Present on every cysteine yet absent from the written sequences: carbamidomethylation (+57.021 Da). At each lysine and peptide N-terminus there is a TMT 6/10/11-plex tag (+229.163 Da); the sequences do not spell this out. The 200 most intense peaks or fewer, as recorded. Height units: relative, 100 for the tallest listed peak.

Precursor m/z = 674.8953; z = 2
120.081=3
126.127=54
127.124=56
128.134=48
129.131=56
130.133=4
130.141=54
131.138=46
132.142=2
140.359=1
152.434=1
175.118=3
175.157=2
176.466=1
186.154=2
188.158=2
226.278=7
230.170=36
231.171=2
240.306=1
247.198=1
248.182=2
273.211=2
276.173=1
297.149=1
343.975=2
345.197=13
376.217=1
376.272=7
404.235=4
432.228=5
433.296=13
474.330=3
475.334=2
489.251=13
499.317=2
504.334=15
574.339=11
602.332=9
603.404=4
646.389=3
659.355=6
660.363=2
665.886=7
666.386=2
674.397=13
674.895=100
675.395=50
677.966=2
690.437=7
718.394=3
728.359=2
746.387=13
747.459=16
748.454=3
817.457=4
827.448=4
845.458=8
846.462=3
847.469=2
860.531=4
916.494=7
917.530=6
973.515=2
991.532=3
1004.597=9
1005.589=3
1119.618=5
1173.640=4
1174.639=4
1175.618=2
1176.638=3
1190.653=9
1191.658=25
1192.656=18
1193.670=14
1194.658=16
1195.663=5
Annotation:
m/z 126.127: tag reporter
m/z 127.124: tag reporter
m/z 128.134: tag reporter
m/z 129.131: tag reporter
m/z 130.133: tag reporter
m/z 130.141: tag reporter
m/z 131.138: tag reporter
m/z 132.142: tag reporter isotope
m/z 230.170: intact tag
m/z 231.171: intact tag isotope
m/z 345.197: b1
m/z 376.272: y1
m/z 404.235: a2
m/z 432.228: b2
m/z 433.296: y2
m/z 489.251: b3
m/z 504.334: y3
m/z 574.339: a4
m/z 602.332: b4
m/z 603.404: y4
m/z 659.355: b5
m/z 660.363: b5 isotope
m/z 665.886: p-H2O++
m/z 666.386: p-H2O++ isotope
m/z 674.895: p++
m/z 675.395: p++ isotope
m/z 690.437: y5
m/z 718.394: a6
m/z 746.387: b6
m/z 747.459: y6
m/z 817.457: a7
m/z 827.448: b7-H2O
m/z 845.458: b7
m/z 846.462: b7 isotope
m/z 847.469: b7 2nd isotope
m/z 860.531: y7
m/z 916.494: b8
m/z 973.515: b9
m/z 1004.597: y9
Top candidate: DSGIGSVAGK, 0.99
Precursor error: -0.2 ppm | Matched intensity: 80% | Bond coverage: 9 of 9 | Source protein: Outer kinetochore KNL1 complex subunit KNL1 (KNL1, Q8NG31) | Position in protein: 1719-1728 | Species: Homo sapiens | Measured neutral mass: 1347.776 Da

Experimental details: The sample material stems from Homo sapiens. Experimental condition: strain: SaOS-2; material: osteosarcoma cells; tmt mix: MST4 overexpression and empty vector control, three replicates each. The protein sample was treated with trypsin for digestion. The instrument was Orbitrap Fusion, and the fragmentation method was HCD.